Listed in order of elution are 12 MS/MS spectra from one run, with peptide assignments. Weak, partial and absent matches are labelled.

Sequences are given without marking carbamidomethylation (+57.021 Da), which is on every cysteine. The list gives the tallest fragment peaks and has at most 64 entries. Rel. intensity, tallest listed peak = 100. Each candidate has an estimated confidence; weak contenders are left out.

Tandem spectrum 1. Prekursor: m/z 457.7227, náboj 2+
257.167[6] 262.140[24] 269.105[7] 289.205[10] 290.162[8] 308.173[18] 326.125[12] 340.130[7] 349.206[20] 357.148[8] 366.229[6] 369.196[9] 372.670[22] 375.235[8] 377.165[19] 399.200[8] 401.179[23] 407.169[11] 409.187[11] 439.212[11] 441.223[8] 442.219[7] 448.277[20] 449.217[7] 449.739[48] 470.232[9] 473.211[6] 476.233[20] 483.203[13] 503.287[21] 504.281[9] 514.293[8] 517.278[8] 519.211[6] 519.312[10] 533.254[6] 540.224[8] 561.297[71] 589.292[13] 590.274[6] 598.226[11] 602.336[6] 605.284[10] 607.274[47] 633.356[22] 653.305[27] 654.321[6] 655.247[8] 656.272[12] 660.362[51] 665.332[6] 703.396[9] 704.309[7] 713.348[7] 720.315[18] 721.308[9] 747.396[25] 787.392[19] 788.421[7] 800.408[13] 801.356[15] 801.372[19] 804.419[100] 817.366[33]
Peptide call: LGHMVDDK
Confidence: confident, 99%
Other candidates: nothing close
Identified fragments:
y5	607.274
b6	653.305
y2	262.140
y7 2+	401.179
y6 2+	372.670
y4	476.233
y3	377.165
b3	308.173
y7	801.356
int(HMVD)	483.203
int(GHM)	326.125
b4	439.212
b3-H2O	290.162

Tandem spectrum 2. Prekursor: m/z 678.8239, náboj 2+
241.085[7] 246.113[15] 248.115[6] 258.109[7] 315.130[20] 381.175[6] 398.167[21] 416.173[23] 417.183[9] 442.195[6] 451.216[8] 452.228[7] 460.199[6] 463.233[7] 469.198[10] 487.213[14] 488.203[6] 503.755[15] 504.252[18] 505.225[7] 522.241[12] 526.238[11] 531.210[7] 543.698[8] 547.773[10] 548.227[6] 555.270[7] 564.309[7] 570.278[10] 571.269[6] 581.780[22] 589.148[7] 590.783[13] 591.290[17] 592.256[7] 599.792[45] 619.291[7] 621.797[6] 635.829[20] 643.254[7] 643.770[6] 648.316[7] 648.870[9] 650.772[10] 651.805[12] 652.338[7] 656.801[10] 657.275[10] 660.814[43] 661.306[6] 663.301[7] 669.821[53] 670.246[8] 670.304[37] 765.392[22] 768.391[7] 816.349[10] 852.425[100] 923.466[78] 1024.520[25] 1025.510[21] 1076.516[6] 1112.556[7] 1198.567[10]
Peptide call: SASSTASTDTTLSK
Confidence: probable, 90%
Other candidates: nothing close
Identified fragments:
y8	852.425
y9	923.466
precursor-H2O 2+	669.821
y12 2+	599.792
precursor-NH3 2+	670.304
y10	1024.520
b5-H2O	416.173
y7	765.392
b4-H2O	315.130
y10-NH3 2+	504.252
y12-NH3 2+	591.290
b3	246.113
y10-H2O 2+	503.755
b6-H2O	487.213
y12-H2O 2+	590.783
y11-NH3 2+	547.773
y12	1198.567
b7	592.256
b6	505.225

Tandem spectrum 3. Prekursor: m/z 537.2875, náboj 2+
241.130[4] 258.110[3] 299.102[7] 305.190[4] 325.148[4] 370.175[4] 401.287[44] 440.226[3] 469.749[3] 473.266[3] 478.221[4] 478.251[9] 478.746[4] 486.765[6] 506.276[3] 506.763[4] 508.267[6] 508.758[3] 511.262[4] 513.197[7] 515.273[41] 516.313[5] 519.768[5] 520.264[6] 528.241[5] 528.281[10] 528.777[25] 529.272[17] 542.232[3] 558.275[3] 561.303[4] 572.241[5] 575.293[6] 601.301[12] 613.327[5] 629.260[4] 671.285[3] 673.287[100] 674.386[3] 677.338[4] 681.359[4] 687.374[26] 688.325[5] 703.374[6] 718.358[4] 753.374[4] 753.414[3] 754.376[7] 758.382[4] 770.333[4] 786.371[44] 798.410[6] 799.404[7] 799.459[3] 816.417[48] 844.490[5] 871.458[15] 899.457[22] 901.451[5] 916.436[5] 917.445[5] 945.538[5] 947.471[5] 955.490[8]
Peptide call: TREGNDLLR
Confidence: confident, 99%
Other candidates: nothing close
Identified fragments:
b6	673.287
y7	816.417
y3	401.287
b7	786.371
y6	687.374
precursor-NH3 2+	528.777
b8	899.457
a8	871.458
precursor-H2O 2+	528.281
y8-NH3 2+	478.251
y8-NH3	955.490
y8 2+	486.765
y7-H2O	798.410
y5-NH3	613.327
y4	516.313
b2-NH3	241.130
a7	758.382
b3-NH3	370.175

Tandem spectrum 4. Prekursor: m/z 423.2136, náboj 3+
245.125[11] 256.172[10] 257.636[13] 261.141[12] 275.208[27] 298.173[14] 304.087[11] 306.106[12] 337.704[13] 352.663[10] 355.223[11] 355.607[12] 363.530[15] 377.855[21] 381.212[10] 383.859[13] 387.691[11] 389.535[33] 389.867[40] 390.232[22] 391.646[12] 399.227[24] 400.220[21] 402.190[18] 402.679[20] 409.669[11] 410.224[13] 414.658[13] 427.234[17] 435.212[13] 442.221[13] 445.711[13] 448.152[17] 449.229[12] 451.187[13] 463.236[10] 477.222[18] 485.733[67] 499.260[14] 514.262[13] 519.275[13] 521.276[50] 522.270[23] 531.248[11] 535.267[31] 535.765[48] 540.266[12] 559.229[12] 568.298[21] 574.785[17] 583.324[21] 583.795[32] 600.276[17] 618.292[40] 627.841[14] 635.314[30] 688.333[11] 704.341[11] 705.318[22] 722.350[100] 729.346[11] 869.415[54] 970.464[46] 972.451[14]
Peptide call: TPVTFSNMDKK
Confidence: confident, 99%
Other candidates: nothing close
Identified fragments:
y6	722.350
y8 2+	485.733
y7	869.415
y4	521.276
y8	970.464
y5-NH3	618.292
y10 3+ isotope	389.867
y10 3+	389.535
y10 2+	583.795
y9 2+	535.267
y5	635.314
y2	275.208
b4	399.227
y6-NH3	705.318
y3	390.232
y8-NH3 2+	477.222
int(SNMD)	448.152
y10-H2O 2+	574.785
b3	298.173
y7 2+	435.212
y4 2+	261.141
b7-H2O	729.346
y6-H2O	704.341
b4-H2O	381.212

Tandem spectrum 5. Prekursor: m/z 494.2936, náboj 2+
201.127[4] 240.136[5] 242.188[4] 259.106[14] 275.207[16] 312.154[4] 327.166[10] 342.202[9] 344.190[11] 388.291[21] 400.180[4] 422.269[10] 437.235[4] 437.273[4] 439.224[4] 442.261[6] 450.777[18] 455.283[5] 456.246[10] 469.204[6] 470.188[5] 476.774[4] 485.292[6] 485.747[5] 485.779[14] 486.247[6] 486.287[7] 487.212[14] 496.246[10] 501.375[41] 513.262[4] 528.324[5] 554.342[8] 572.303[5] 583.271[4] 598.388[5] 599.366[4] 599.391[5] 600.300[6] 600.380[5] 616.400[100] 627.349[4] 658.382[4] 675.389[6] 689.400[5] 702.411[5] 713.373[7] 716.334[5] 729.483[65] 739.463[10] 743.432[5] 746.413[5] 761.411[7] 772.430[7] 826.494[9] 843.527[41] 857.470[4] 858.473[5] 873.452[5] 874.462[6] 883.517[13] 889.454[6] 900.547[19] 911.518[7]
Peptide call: SGNIDLLKK
Confidence: confident, 99%
Other candidates: nothing close
Identified fragments:
y5	616.400
y6	729.483
y7	843.527
y4	501.375
y3	388.291
y8	900.547
y8 2+	450.777
y2	275.207
b5	487.212
precursor-NH3 2+	485.779
b3	259.106
y8-NH3	883.517
int(NIDL)	456.246
y7 2+	422.269
int(IDL)	342.202
y7-NH3	826.494
b7	713.373
b6	600.300
precursor-H2O 2+	485.292
b5-H2O	469.204
y8-NH3 2+	442.261
y5-H2O	598.388
b5-NH3	470.188
int(IDLL)	455.283
a6	572.303
int(GNID)	400.180
b6-NH3	583.271

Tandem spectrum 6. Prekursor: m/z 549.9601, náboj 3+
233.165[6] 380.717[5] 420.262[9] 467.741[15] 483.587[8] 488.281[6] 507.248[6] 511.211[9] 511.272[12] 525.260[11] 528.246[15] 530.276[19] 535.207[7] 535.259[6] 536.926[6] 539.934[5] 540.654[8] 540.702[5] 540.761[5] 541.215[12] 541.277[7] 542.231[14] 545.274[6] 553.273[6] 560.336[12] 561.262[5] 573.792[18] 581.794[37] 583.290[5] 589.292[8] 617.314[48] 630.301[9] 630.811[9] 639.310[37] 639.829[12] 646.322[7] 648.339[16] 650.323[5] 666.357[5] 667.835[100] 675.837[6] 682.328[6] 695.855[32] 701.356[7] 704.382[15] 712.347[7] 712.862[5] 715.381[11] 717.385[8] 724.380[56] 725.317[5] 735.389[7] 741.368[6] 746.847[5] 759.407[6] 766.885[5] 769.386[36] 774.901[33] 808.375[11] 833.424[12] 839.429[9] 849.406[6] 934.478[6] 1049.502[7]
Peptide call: VTITALDTEHYTKR
Confidence: confident, 99%
Other candidates: nothing close
Identified fragments:
y11 2+	667.835
y12 2+	724.380
y10 2+	617.314
y9 2+	581.794
y13 2+	774.901
y7 2+	467.741
y5	704.382
y6	833.424
y8 2+	525.260
y12-H2O 2+	715.381
b10 2+	541.277
y8	1049.502
y7	934.478

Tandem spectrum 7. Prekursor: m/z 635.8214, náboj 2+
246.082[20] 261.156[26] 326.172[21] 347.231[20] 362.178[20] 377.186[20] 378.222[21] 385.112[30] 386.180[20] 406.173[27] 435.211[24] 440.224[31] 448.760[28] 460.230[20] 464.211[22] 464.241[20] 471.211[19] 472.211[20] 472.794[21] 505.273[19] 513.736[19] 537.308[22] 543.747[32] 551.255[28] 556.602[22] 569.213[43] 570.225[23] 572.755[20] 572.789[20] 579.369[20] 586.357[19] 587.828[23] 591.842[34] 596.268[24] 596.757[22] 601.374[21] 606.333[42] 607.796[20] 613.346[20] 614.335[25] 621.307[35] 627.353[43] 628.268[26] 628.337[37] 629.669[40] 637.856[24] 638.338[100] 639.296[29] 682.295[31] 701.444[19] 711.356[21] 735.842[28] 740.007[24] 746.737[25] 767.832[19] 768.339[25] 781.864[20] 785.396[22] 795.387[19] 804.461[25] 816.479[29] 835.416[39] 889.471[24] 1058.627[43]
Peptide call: HGQMDLEITVK
Confidence: probable, 90%
Other candidates: nothing close
Identified fragments:
b5	569.213
b6	682.295
b7 2+	406.173
y3	347.231

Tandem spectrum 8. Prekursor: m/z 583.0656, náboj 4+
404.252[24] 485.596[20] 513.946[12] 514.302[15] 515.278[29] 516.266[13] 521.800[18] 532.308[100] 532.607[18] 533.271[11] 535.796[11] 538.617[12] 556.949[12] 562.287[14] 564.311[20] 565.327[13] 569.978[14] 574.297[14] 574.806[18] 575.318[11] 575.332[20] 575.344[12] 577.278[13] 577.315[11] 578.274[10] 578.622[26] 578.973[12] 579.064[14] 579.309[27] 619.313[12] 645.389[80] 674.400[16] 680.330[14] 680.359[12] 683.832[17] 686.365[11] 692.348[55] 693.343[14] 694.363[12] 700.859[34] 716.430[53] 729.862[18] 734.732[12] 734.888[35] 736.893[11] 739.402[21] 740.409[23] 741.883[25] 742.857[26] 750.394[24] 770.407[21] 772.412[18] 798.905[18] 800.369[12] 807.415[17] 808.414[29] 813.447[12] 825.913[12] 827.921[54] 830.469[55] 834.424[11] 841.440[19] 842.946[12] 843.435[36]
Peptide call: QSSAIKDKLWENVNALQSGLK
Confidence: probable, 90%
Other candidates: nothing close
Identified fragments:
y5	532.308
y6	645.389
b12-NH3 2+	692.348
y8	830.469
y7	716.430
b12 2+	700.859
y5-NH3	515.278
b10 2+	579.309
b13-NH3 2+	741.883
y4	404.252
b13 2+	750.394
b8-NH3	841.440
b14-NH3 2+	798.905
b14 2+	807.415
y5-H2O	514.302
b15 3+	562.287
y8-NH3	813.447
b15 2+	842.946
b14 3+	538.617
b15-NH3 2+	834.424

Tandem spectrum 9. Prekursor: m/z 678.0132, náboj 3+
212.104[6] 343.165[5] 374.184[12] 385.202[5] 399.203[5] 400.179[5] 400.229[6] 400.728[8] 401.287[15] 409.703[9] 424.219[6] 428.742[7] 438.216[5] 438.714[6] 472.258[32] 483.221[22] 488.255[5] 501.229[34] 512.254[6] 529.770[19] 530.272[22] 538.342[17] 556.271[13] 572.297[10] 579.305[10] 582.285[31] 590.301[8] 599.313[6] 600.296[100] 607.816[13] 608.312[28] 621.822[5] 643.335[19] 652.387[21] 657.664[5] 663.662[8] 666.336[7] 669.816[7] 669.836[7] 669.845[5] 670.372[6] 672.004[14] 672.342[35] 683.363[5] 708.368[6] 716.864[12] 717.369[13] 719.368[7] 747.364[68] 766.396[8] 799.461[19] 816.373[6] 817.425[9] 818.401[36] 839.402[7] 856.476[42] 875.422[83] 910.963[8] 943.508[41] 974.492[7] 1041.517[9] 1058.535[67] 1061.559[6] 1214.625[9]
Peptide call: TLSSLGISPSDHVVVYDDK
Confidence: unlikely, 30%
Other candidates: TLSSLGISPSDVHVVYDDK, unlikely, 10%
These differ by one swap of neighbours.
Identified fragments for the first candidate:
b11	1058.535
b9	856.476
b10	943.508
precursor-NH3 3+	672.342
precursor-H2O 3+	672.004
y8	974.492

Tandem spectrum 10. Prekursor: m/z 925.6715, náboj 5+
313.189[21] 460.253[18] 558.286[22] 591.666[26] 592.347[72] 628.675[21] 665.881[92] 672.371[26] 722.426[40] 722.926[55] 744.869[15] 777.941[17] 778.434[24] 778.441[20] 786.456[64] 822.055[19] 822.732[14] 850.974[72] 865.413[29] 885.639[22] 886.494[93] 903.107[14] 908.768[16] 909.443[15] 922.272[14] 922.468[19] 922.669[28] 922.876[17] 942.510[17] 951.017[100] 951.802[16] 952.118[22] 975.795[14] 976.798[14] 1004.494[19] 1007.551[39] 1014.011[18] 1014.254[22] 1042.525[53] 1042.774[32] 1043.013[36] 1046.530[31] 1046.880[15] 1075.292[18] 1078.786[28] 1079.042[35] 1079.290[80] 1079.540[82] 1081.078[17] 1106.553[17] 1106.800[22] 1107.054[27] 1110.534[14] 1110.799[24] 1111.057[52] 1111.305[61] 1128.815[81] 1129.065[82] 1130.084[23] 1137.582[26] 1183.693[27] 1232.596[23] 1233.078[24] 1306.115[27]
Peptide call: IAQFLEHFQTSGQEFNKPEMTFIEAEQLFPAGHLLHPLTK
Confidence: probable, 90%
Other candidates: nothing close
Identified fragments:
y17 2+	951.017
y16 2+	886.494
y12 2+	665.881
y11 2+	592.347
y15 2+	850.974
y14 2+	786.456
y13 2+ isotope	722.926
y13 2+	722.426
y18 2+	1007.551
b18-H2O 2+	1043.013
y27 3+	1046.530
precursor-NH3 5+ 2nd isotope	922.669
y11	1183.693
b22 2+	1306.115
b21 2+	1232.596
b3	313.189
y14-NH3 2+ isotope	778.441
b21 3+	822.055
precursor-NH3 5+ isotope	922.468
b4	460.253
y19 2+	1081.078
y14-NH3 2+	777.941
precursor-NH3 5+ 3rd isotope	922.876
y17-NH3 2+	942.510
b24 3+	951.802
b23 3+	908.768
precursor-NH3 5+	922.272

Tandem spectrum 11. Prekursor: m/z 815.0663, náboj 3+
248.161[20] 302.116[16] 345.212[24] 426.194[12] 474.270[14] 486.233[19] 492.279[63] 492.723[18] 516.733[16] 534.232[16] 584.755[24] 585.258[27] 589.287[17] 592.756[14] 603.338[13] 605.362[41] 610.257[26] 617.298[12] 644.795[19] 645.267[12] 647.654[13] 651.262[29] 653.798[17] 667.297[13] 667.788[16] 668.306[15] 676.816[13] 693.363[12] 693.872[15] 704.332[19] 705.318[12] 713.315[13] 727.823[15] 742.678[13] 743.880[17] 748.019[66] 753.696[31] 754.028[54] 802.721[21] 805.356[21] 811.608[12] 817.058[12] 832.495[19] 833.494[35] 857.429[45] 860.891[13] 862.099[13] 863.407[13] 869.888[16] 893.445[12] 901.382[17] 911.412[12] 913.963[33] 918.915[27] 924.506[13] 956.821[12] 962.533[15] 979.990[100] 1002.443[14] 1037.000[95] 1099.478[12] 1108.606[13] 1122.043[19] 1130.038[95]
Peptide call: AIWDMINDTHSFAQPLLDIDK
Confidence: probable, 90%
Other candidates: nothing close
Identified fragments:
y18 2+	1037.000
y19 2+	1130.038
y19 3+ isotope	754.028
y15 2+	857.429
y16 2+	913.963
y19 3+	753.696
b4	486.233
y5	603.338
y8-NH3	924.506
Another precursor seems to contribute: TDTEAEHLSTTFFEQVLFPTK/3 at m/z 814.40, with y2 248.161, y3 345.212, y4 492.279, y5 605.362, y7 832.495, y9 1108.606

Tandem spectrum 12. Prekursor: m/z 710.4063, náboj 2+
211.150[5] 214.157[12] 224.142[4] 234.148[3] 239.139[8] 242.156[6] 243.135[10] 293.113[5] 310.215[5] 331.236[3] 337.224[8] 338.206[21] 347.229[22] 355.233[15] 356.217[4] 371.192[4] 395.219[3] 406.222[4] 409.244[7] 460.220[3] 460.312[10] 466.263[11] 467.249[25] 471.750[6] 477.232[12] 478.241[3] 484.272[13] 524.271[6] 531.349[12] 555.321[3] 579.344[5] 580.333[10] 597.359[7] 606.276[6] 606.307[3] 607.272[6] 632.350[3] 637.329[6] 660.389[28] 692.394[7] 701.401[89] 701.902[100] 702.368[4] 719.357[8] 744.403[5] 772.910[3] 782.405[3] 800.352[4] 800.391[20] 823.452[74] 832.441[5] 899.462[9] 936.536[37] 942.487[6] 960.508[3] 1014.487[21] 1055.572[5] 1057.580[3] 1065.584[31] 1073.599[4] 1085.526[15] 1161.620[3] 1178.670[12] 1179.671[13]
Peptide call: QLLELYEAILSK
Confidence: confident, 99%
Other candidates: nothing close
Identified fragments:
precursor-NH3 2+	701.902
precursor-H2O 2+	701.401
y7	823.452
y8	936.536
y9	1065.584
y6	660.389
b4-NH3	467.249
y3	347.229
b3-NH3	338.206
b3	355.233
b4	484.272
y10 isotope	1179.671
int(LYEA)	477.232
y5	531.349
y10	1178.670
a2	214.157
b4-H2O	466.263
b5-NH3	580.333
y4	460.312
int(LE)	243.135
b3-H2O	337.224
b5	597.359
b8-H2O	942.487
int(YE)	293.113
b9-H2O	1055.572
b5-H2O	579.344
int(LLE)	356.217
b2-H2O	224.142
b9	1073.599
b8	960.508
y10-NH3	1161.620
y2	234.148

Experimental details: The sample comes from Flavobacterium sp. F52. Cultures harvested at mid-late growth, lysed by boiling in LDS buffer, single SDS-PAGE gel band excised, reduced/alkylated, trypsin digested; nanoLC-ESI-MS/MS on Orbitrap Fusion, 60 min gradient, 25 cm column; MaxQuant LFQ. Sample details: strain: DSM2064 (UW101); material: whole cells; medium: minimal A medium with glucose. Protease for the digest: trypsin. Acquired on Orbitrap Fusion.